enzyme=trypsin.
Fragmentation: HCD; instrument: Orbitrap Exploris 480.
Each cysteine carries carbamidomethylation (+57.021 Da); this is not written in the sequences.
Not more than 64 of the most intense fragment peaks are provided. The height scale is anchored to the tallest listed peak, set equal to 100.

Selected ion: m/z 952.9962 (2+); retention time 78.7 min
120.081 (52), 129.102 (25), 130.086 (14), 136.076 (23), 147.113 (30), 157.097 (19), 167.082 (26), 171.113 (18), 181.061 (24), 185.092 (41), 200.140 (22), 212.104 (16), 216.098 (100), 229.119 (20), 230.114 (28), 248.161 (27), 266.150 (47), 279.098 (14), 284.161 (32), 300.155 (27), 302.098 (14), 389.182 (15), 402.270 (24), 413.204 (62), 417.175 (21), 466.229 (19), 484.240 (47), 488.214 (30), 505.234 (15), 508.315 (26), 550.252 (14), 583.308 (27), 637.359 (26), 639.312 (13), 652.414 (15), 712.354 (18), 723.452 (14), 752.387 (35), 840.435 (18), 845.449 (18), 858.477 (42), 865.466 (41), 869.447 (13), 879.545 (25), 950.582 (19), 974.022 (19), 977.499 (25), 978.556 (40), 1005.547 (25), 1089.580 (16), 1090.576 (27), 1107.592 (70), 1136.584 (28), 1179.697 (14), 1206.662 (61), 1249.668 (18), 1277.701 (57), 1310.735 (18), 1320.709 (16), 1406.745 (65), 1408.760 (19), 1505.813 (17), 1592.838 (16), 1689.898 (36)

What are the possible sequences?
#1 SQPSVEAVELLDEFLTK (firm)

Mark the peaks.
y1 +K at 147.11 | y2 +T at 248.16 | y4 +FL at 508.32 | y5 +E at 637.36 | y6 +D at 752.39 | y7 +L at 865.47 | y8 +L at 978.56 | y9 +E at 1107.59 | y10 +V at 1206.66 | y11 +A at 1277.70 | y12 +E at 1406.75 | y13 +V at 1505.81 | y14 +S at 1592.84 | y15 +P at 1689.90 | y15(2+) at 845.45 | b2 +SQ at 216.10 | y1-18 at 129.10 | y1-17 at 130.09 | y9-18 at 1089.58 | y9-17 at 1090.58 | b11-17 at 1136.58 | int PS-28 at 157.10 | int PS-18 at 167.08 | int AV at 171.11 | int PS at 185.09 | int VE at 229.12 | int PSV-18 at 266.15 | int PSV at 284.16 | int VEA at 300.16 | int PSVE at 413.20 | int PSVEA at 484.24 | int PSVEAV at 583.31 | Imm-F at 120.08

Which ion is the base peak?
Peak at m/z 216.098, assigned b2: the first 2 residues (SQ), charge 1+.

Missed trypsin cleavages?
It has none.

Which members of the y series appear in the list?
y1, y2, y4, y5, y6, y7, y8, y9, y10, y11, y12, y13, y14 and y15.

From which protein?
Nuclease SbcCD subunit D (sbcD, A0A857DHS0), residues 53 to 69.